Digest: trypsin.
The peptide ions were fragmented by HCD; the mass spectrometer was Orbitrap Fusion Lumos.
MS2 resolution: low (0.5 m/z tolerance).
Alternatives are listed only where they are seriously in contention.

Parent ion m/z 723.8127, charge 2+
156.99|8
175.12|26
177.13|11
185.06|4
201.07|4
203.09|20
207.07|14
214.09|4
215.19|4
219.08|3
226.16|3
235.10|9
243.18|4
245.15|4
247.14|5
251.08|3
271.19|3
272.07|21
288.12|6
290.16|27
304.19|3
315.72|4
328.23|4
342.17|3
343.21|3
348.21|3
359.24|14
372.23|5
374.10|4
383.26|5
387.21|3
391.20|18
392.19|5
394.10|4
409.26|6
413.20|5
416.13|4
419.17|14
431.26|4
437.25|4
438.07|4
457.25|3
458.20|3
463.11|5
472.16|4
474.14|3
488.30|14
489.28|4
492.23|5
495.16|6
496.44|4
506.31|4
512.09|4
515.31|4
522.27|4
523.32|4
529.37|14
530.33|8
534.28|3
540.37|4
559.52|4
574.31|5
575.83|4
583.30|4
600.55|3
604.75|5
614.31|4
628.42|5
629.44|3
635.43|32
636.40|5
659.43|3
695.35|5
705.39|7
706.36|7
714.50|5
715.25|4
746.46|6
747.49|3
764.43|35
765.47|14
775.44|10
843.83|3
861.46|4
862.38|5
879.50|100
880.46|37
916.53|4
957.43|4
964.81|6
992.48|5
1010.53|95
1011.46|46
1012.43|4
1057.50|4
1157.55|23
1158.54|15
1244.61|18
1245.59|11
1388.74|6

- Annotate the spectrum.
  y7 = 879.50, y8 = 1010.53, y8 isotope = 1011.46, y7 isotope = 880.46, y6 = 764.43, y5 = 635.43, b3 = 290.16, y1 or a2 = 175.12, y9 = 1157.55, b3-H2O = 272.07, b2 = 203.09, y10 = 1244.61, y9 isotope = 1158.54, y4 = 488.30, y6 isotope = 765.47, y3 = 359.24, b4-H2O = 419.17, y10 isotope = 1245.59, a4 = 409.26, y6-H2O = 746.46, y5 isotope = 636.40, y8-H2O = 992.48, y7-NH3 = 862.38, y4 isotope = 489.28, b4 = 437.25, b2-H2O = 185.06, y7-H2O = 861.46, y2-NH3 = 271.19

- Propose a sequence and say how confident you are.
  SDSFMDEFEAIR
Match probability: 99%

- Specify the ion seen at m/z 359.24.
  At m/z 359.24 the ion is y3, which denotes the last 3 residues (AIR), charge 1+.

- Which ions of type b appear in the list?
  b2, b3 and b4.

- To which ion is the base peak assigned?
  Assignment for m/z 879.50: y7, i.e. the last 7 residues (DEFEAIR), charge 1+.

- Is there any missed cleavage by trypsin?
  Missed cleavages: none.